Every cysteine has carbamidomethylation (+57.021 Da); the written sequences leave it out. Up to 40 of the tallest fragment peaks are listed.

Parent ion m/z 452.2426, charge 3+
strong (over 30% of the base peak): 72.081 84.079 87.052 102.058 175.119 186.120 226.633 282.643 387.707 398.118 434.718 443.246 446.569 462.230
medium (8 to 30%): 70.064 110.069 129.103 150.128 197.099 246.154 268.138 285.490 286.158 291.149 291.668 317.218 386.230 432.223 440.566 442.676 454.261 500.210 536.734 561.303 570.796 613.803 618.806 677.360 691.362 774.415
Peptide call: KSVHEPMQTGLK
Probability correct: 90%
Monoisotopic mass: 1353.7075 Da | Precursor error: -1.1 ppm | Intensity explained: 37% | Bonds covered: 5 of 11 | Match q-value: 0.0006 | Order not fixed by the main ion series: S2-H4, M7-T9, G10-K12
Identified fragments:
- 317.22: y3
- 677.36: y6
- 774.42: y7
- 387.71: y7²⁺
- 613.80: y11²⁺
- 226.63: b4²⁺
- 291.15: b5²⁺
- 129.10: y1-H2O
- 561.30: y10-H2O²⁺
- 282.64: b5-NH3²⁺
- 446.57: parent-NH3³⁺
- 70.06: immonium P
- 72.08: immonium V
- 110.07: immonium H

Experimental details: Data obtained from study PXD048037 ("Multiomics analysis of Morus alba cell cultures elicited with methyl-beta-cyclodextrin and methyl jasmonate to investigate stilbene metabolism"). This sample is of Morus alba origin. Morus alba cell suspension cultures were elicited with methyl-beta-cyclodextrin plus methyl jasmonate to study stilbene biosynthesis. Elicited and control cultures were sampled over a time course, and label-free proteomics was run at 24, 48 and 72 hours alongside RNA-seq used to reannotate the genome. Conditions of this sample: material: suspension culture cells; extract: total protein, phenol extraction, tryptic digest; time: 24 h. The digest was prepared with trypsin. Fragmentation: CID; instrument: 6550 iFunnel Q-TOF LC/MS.